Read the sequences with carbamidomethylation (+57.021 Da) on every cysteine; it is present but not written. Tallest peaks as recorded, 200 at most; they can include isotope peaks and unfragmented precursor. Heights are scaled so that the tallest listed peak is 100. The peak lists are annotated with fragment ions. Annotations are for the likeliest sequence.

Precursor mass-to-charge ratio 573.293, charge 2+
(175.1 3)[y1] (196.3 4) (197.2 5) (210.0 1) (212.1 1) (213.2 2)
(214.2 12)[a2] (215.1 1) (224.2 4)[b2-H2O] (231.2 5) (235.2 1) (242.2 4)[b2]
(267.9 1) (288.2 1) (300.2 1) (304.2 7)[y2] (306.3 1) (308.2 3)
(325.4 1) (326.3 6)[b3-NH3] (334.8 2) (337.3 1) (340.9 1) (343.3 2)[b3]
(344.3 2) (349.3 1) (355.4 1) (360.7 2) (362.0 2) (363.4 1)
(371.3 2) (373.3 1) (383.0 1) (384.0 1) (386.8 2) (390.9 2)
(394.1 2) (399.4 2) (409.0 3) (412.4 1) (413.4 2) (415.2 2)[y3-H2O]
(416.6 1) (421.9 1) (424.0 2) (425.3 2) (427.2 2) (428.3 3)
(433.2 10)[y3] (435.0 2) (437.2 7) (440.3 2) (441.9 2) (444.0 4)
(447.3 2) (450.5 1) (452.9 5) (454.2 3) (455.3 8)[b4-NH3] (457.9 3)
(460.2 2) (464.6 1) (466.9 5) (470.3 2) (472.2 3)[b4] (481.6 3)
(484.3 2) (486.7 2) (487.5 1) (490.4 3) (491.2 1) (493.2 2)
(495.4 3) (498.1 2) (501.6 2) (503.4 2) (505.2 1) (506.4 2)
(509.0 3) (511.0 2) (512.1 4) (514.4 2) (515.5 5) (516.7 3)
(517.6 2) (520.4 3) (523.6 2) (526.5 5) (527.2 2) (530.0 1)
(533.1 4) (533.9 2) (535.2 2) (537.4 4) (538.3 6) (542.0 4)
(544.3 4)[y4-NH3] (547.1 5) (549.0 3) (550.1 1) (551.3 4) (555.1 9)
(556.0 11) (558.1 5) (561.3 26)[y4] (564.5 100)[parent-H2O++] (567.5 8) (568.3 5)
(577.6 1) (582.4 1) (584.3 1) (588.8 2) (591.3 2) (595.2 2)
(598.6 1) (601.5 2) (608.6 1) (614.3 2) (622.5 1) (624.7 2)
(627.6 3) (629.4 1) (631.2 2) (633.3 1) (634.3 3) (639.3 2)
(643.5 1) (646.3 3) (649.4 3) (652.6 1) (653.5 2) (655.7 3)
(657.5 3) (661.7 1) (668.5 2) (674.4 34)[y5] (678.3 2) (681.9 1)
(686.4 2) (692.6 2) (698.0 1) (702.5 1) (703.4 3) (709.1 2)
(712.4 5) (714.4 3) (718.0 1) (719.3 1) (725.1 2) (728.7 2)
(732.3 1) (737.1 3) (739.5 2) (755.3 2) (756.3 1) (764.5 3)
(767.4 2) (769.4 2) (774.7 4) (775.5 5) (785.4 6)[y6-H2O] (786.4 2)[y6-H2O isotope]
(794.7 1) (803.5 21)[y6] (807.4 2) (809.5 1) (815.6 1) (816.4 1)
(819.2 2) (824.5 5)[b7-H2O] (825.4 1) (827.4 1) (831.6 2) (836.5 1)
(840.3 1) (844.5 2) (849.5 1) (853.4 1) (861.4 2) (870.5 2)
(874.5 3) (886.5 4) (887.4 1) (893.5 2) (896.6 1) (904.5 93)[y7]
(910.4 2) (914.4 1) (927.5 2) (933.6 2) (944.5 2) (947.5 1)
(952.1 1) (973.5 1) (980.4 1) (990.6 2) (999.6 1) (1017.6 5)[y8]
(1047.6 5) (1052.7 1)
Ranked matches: {"QITELQEER": "high, 99%"}
PTMs: none; Formula: C47H80N14O19; Explained intensity: 46%; Bond coverage: 8 of 8; Order not shown by the fragments: none

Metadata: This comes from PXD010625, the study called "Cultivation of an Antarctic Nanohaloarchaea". Sample details: run type: fraction series; organism: Candidatus Nanohaloarchaeum antarcticus with Halorubrum lacusprofundi (enrichment co-culture); material: cells (whole cell protein extract); extract: SDS-PAGE gel slice, in-gel trypsin digest; fraction: gel slice 175-315 kDa. Cleaved with trypsin. Source instrument: Orbitrap Fusion Lumos. Fragment tolerance: 0.5 m/z.